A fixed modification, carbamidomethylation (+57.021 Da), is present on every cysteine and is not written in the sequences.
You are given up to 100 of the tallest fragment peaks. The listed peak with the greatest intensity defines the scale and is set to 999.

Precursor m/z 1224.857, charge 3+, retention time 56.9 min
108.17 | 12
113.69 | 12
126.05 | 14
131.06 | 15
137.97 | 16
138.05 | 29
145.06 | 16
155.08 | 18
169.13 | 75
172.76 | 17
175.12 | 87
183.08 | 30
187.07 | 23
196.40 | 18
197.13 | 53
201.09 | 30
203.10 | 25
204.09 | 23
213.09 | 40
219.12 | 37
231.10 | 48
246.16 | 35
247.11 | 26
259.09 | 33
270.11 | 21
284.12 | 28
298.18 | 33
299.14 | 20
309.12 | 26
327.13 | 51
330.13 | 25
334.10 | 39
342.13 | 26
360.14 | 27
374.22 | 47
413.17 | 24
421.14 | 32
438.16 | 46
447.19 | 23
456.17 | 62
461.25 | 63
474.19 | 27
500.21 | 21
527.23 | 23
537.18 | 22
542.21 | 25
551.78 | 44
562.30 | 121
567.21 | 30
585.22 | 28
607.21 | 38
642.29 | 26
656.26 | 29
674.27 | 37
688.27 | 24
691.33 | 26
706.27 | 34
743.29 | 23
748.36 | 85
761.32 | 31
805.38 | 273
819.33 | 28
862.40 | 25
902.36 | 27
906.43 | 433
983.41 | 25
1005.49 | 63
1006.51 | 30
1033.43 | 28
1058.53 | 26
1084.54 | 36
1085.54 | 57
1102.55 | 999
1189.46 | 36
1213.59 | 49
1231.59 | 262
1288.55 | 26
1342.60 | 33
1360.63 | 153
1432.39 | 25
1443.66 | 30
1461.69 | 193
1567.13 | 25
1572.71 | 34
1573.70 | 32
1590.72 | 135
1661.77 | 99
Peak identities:
int(GS)	145.06
int(PV-CO)	169.13
y1	175.12
b2-H2O	183.08
int(AD)	187.07
int(PV)	197.13
b2	201.09
int(ET-CO)	203.10
int(ET-H2O)	213.09
int(M(+15.99)V-CO)	219.12
int(ET)	231.10
y2	246.16
int(M(+15.99)V)	247.11
int(EE)	259.09
int(PVT)	298.18
b4-H2O	327.13
int(EEA)	330.13
int(ETE-H2O)	342.13
int(ETE)	360.14
y4	374.22
int(SGEM(+15.99))	421.14
b5-H2O	456.17
y5	461.25
b5	474.19
y12++	551.78
y6	562.30
b6-H2O	585.22
b7-H2O	656.26
b7	674.27
b8-H2O	743.29
y8	748.36
y9	805.38
y10	906.43
y11	1005.49
y12-H2O	1084.54
y12-NH3	1085.54
y12	1102.55
b14-H2O	1189.46
y13-H2O	1213.59
y13	1231.59
b15-H2O	1288.55
y14	1360.63
y15-H2O	1443.66
y15	1461.69
y16-H2O	1572.71
y16-NH3	1573.70
y16	1590.72
y17	1661.77
Peptide candidates:
1. EAGSEEASGTGGSSVADSGEM(+15.99)VAETEEPVTGGETSGAAR (confidence 99%)
Chemical formula: C143H230N42O69S
Backbone bonds with an ion: 18 of 38
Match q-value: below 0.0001
Organism: Toxoplasma gondii
Observed mass: 3671.549 Da

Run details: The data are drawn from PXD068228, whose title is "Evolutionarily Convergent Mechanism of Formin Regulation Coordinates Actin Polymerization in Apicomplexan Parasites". The sample derives from Toxoplasma gondii ME49. Experimental condition: strain: ME49; extract: in-gel tryptic digest. Digest: trypsin. Spectrometer: Orbitrap Eclipse.